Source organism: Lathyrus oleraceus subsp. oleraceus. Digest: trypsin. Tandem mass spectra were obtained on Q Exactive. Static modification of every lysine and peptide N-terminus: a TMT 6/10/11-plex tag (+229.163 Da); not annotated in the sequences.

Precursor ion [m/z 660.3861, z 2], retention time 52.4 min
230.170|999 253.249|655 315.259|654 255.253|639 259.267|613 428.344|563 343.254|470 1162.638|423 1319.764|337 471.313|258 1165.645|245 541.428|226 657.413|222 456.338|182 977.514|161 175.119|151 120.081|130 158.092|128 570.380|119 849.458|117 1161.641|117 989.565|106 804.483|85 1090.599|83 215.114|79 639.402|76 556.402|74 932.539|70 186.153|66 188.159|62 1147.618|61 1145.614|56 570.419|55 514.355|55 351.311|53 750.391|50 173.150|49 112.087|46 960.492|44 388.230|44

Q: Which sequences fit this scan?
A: IQVSFQGVGR
Estimated probability: 99%

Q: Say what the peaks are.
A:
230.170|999[tag ion] 253.249|655[?] 315.259|654[a1] 255.253|639[?] 259.267|613[?] 428.344|563[?] 343.254|470[b1] 1162.638|423[?] 1319.764|337[precursor] 471.313|258[b2] 1165.645|245[?] 541.428|226[?] 657.413|222[b4] 456.338|182[?] 977.514|161[y9] 175.119|151[y1] 120.081|130[imm(F)] 158.092|128[y1-NH3] 570.380|119[b3] 849.458|117[y8] 1161.641|117[?] 989.565|106[b7] 804.483|85[b5] 1090.599|83[?] 215.114|79[y2-NH3] 639.402|76[b4-H2O] 556.402|74[?] 932.539|70[b6] 186.153|66[?] 188.159|62[?] 1147.618|61[?] 1145.614|56[?] 570.419|55[?] 514.355|55[?] 351.311|53[?] 750.391|50[y7] 173.150|49[?] 112.087|46[imm(R-NH3)] 960.492|44[y9-NH3] 388.230|44[y4]

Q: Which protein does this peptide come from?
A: Plant UBX domain-containing protein 3 (KIW84_014847, A0A9D5BP25, Pisum sativum), residues 183 to 192.